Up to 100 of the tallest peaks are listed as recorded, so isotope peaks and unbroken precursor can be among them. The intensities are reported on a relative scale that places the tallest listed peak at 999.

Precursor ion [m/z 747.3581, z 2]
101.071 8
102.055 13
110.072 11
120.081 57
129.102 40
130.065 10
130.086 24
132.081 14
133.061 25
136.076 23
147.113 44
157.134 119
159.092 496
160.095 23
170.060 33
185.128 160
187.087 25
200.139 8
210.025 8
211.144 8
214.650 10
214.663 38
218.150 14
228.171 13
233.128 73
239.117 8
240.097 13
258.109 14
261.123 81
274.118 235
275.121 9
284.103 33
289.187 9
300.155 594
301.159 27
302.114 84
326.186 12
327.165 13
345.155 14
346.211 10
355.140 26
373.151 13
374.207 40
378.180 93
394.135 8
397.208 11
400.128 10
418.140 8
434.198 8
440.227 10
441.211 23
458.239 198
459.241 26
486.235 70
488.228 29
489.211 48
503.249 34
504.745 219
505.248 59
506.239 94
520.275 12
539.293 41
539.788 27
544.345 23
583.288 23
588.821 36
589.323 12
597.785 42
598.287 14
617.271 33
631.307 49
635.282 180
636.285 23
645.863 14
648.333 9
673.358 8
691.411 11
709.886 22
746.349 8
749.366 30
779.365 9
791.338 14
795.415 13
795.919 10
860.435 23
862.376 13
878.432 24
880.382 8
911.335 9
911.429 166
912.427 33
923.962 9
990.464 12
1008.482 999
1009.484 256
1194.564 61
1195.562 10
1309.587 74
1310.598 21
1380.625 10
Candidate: LADWPYIEQC(cam)AK
Probability correct: 99%
Modifications: carbamidomethylation on C10 | Calculated mass: 1492.7021 Da | Bonds covered: 10 of 11 | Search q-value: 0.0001 | From protein: tRNA-dihydrouridine(47) synthase [NAD(P)(+)]-like (Dus3l, Q91XI1) | Location: 463-474 | Protein's organism: Mus musculus | Observed mass: 1492.702 Da
What each peak is: 1008.482 y8 | 300.155 b3 | 159.092 immonium W | 1009.484 y8 isotope | 274.118 int(DW-CO) | 504.745 y8++ | 458.239 a4 | 635.282 y5 | 911.429 y7 | 185.128 b2 | 157.134 a2 | 506.239 y4 | 378.180 y3 | 302.114 int(DW) | 261.123 int(PY) | 1309.587 y10 | 233.128 int(PY-CO) | 486.235 b4 | 1194.564 y9 | 505.248 y8++ isotope | 631.307 int(PYIEQ) | 489.211 y4-NH3 | 147.113 y1 | 597.785 y9++ | 374.207 int(PYI) | 129.102 y1-H2O | 503.249 int(PYIE) | 912.427 y7 isotope | 617.271 y5-H2O | 488.228 y4-H2O | 301.159 b3 isotope | 459.241 a4 isotope | 130.086 y1-NH3 | 636.285 y5 isotope | 136.076 immonium Y | 583.288 b5 | 160.095 immonium W isotope | 1310.598 y10 isotope | 598.287 y9++ isotope | 791.338 int(PYIEQC(cam)) | 218.150 y2 | 258.109 int(EQ) | 102.055 immonium E | 240.097 int(EQ-H2O) | 373.151 int(ADW) | 990.464 y8-H2O | 1380.625 y11 | 1195.562 y9 isotope | 400.128 int(EQC(cam)-H2O) | 275.121 int(DW-CO) isotope | 101.071 immonium Q | 418.140 int(EQC(cam)) | 200.139 y2-H2O

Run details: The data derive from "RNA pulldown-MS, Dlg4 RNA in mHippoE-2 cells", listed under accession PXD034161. The sample was taken from Mus musculus. Recorded for this sample: strain: mHippoE-2; material: hippocampal cell line lysate; extract: RNA pulldown, streptavidin-agarose, biotin elution. Digested with trypsin. What were the spectra measured on? Q Exactive HF.